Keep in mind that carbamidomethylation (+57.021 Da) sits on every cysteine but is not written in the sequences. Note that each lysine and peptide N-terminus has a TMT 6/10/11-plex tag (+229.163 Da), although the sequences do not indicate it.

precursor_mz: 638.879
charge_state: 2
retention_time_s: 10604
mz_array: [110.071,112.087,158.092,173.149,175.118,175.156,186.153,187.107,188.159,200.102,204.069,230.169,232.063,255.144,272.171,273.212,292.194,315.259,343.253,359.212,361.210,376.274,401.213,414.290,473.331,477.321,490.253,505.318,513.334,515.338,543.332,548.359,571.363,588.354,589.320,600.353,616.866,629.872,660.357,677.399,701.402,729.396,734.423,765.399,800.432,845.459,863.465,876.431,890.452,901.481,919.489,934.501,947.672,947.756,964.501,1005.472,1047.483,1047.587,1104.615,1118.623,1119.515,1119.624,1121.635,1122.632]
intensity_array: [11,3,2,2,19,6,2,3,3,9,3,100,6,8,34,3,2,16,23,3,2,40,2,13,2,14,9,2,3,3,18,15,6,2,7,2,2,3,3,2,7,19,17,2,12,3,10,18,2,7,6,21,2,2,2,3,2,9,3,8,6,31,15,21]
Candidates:
* LAEGEATK [high]
Modifications: only the fixed ones
Formula: C50[13C]8H99N11[15N]2O18
Explained intensity: 54%
Bonds covered: 7 of 7
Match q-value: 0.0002
Protein match: Cilia- and flagella-associated protein 53 (CFAP53, A8IRJ7)
Location: 445-452
Organism: Chlamydomonas reinhardtii
Precursor neutral mass: 1275.743 Da
Order taken from the database: none
Interpreted peaks:
* 230.169 = tag ion
* 315.259 = a1
* 343.253 = b1
* 376.274 = y1
* 414.290 = b2
* 477.321 = y2
* 515.338 = a3
* 543.332 = b3
* 548.359 = y3
* 600.353 = b4
* 629.872 = parent-H2O++
* 677.399 = y4
* 701.402 = a5
* 729.396 = b5
* 734.423 = y5
* 800.432 = b6
* 845.459 = y6-H2O
* 863.465 = y6
* 901.481 = b7
* 934.501 = y7

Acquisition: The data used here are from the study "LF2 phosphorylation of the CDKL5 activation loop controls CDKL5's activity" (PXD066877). Organism(s): Chlamydomonas reinhardtii. Digestion: trypsin. Fragmentation method: HCD.